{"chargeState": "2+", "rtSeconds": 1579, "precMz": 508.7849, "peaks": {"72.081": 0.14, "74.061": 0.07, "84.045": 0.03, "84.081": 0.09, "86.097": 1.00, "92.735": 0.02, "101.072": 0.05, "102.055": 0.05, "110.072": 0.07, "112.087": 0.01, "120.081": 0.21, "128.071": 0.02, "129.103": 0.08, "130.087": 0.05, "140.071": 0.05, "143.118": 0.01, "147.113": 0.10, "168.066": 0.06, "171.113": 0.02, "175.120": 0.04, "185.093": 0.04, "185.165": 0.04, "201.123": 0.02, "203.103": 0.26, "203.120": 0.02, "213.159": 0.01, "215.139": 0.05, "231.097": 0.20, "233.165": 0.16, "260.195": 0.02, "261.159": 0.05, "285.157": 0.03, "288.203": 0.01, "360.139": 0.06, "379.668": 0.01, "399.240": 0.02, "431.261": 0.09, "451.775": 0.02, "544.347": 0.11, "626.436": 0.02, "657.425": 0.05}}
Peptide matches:
* TEEILGNLK - 0.99
Mods: none | Chemical formula: C44H77N11O16 | Theoretical neutral mass: 1015.5550 Da | Precursor error: +0.3 ppm | Matched intensity: 67% | Cleavages seen: 6 of 8 | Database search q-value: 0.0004 | Neutral mass: 1015.555 Da
Annotation: 74.061 a1, 84.045 imm. E-H2O, 84.081 imm. K-NH3, 86.097 imm. L/I, 102.055 imm. E, 129.103 y1-H2O, 130.087 y1-NH3, 143.118 internal-LG-CO, 147.113 y1, 171.113 internal-LG, 203.103 a2, 231.097 b2, 260.195 y2, 285.157 internal-LGN, 360.139 b3, 431.261 y4, 544.347 y5, 657.425 y6

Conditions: Proteins were cut into peptides with trypsin. These spectra were measured on Q Exactive.